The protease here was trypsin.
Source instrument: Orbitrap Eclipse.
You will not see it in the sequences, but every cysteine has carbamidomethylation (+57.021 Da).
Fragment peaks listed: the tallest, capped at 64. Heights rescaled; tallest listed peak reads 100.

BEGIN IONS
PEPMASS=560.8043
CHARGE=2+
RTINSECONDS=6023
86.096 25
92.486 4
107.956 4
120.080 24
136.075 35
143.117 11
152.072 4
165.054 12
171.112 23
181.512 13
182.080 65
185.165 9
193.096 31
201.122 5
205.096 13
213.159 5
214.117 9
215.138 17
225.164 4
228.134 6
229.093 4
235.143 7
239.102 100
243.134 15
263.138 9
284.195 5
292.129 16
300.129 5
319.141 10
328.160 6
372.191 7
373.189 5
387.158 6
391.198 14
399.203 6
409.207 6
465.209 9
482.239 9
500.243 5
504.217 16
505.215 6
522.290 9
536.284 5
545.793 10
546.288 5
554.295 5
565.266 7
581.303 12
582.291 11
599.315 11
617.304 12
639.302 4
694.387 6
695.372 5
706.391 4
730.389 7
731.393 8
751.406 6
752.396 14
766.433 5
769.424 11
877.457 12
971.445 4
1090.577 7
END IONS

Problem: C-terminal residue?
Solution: Tyrosine, symbol Y.

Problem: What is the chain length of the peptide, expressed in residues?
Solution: 11 residues in total.

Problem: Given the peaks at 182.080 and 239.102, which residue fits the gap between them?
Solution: The observed gap, 57.022, agrees with the residue mass of glycine (G), 57.021.

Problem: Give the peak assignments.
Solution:
  182.08 y1 +Y
  239.10 y2 +G
  409.21 y4 +GL
  522.29 y5 +I
  214.12 b2 +VN
  328.16 b3 +N
  599.32 b6 +ASL
  769.42 b8 +IG
  391.20 y4-H2O
  581.30 b6-H2O
  582.29 b6-NH3
  694.39 b7-H2O
  695.37 b7-NH3
  751.41 b8-H2O
  752.40 b8-NH3
  143.12 internal IG-CO
  171.11 internal IG
  201.12 internal SL
  228.13 internal GLG
  229.09 internal NN
  284.20 internal LIG
  300.13 internal NNA
  387.16 internal NNAS
  86.10 immonium L/I
  136.08 immonium Y

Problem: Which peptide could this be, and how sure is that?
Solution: VNNASLIGLGY (confidence 99%)

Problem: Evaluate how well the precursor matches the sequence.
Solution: The theoretical m/z is 560.8035, which gives an error of +1.4 ppm.

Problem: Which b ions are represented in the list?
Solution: b2, b3, b6 and b8.

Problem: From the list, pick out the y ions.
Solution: y1, y2, y4 and y5.